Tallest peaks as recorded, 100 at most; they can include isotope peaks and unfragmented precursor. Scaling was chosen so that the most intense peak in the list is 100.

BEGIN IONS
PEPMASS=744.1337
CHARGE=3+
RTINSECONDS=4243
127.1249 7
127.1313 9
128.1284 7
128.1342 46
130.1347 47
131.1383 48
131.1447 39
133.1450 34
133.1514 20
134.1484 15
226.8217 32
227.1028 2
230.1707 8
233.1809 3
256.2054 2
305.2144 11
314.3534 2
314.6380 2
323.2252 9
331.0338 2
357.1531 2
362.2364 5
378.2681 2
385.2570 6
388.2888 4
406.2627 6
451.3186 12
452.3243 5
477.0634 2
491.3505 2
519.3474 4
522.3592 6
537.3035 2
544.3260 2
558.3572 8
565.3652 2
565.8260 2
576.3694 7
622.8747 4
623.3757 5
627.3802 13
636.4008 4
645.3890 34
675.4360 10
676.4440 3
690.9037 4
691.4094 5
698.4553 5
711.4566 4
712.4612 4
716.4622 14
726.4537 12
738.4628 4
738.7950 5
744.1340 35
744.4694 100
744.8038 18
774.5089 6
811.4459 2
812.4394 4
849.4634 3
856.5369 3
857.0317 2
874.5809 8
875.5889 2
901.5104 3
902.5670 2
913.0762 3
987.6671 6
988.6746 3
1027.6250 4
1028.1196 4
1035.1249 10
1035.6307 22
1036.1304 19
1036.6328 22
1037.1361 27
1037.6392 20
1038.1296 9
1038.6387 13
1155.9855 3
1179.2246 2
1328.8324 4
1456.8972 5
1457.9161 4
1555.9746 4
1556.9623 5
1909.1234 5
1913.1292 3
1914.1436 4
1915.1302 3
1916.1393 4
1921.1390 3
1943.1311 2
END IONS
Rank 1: (+304.21)-TLGVVQNNIIGK(+304.21)PIR 0.99
Formula: C88[13C]14H178N24[15N]4O26
Precursor error: -1.1 ppm
Matched intensity: 45%
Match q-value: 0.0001
Observed mass: 2229.379 Da
Identified fragments: 385.26 (y(3)); 874.58 (y(5)); 987.67 (y(6)); 1328.83 (y(9)); 1456.90 (y(10)); 1555.97 (y(11)); 856.54 (y(13)^2+); 913.08 (y(14)^2+); 406.26 (b(1)); 519.35 (b(2)); 576.37 (b(3)); 675.44 (b(4)); 774.51 (b(5)); 902.57 (b(6)); 558.36 (b(3)-H2O); 378.27 (a(1)); 491.35 (a(2)); 738.46 (p-NH3^3+); 744.13 (p^3+); 357.15 (int. QNN); 305.21 (whole tag); 127.12 (reporter); 127.13 (reporter); 128.13 (reporter); 128.13 (reporter); 130.13 (reporter); 131.14 (reporter); 131.14 (reporter); 133.15 (reporter); 133.15 (reporter); 134.15 (reporter); 676.44 (b(4) iso1); 738.80 (p-NH3^3+ iso1); 857.03 (y(13)^2+ iso1); 875.59 (y(5) iso1); 988.67 (y(6) iso1)

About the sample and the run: Peptides were produced with trypsin as the protease. Instrument used: Orbitrap Fusion Lumos.